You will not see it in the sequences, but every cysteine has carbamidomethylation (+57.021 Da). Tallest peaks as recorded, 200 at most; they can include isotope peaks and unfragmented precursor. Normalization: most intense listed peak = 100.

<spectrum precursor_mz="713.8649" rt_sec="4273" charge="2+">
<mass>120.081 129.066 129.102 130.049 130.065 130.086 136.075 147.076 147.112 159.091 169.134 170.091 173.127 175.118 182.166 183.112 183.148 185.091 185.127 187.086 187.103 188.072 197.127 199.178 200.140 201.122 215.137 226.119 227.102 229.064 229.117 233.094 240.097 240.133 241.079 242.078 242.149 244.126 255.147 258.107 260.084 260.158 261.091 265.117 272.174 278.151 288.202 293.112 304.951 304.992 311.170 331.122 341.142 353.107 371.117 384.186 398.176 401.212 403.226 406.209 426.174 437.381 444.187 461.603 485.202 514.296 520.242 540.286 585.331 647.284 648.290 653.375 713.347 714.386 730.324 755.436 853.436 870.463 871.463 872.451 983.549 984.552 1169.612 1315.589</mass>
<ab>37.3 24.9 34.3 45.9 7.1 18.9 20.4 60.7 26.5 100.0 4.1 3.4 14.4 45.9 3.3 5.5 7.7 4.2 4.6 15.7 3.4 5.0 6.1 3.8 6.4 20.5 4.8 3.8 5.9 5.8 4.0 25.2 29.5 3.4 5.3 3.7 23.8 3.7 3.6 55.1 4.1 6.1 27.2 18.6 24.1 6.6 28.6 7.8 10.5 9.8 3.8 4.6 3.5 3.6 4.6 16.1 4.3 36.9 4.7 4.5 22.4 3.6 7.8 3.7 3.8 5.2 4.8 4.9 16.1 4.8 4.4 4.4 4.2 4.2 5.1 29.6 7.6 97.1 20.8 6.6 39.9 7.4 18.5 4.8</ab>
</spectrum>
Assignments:
175.118 → y1 +R
272.174 → y2 +P
514.296 → y4 +EL
870.463 → y7 +RAE
1169.612 → y10 +LAD
258.107 → b2 +QE
255.147 → y2-NH3
853.436 → y7-NH3
240.097 → b2-H2O
241.079 → b2-NH3
384.186 → b7-NH3^2
871.463 → y7 isotope
Rank 1: QELADRAEELPR
Estimated confidence: 0.85
Formula: C59H99N19O22; Calculated monoisotopic mass: 1425.7212 Da; Mass error: -4.2 ppm; Intensity explained: 26%; Bond coverage: 5 of 11; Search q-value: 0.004; Source protein: Spectrin beta chain (Sptbn4, Q8VIE5); Residues: 2230-2241; Residues whose order the peaks leave open: Q1-E2, L3-D5, R6-E8, E9-L10

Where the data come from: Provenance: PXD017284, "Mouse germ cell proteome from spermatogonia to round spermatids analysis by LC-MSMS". The sample under study is from Mus musculus. Sample conditions: material: male germ cells; fraction: fraction 1. The digesting enzyme was trypsin. These are HCD spectra acquired on Q Exactive HF.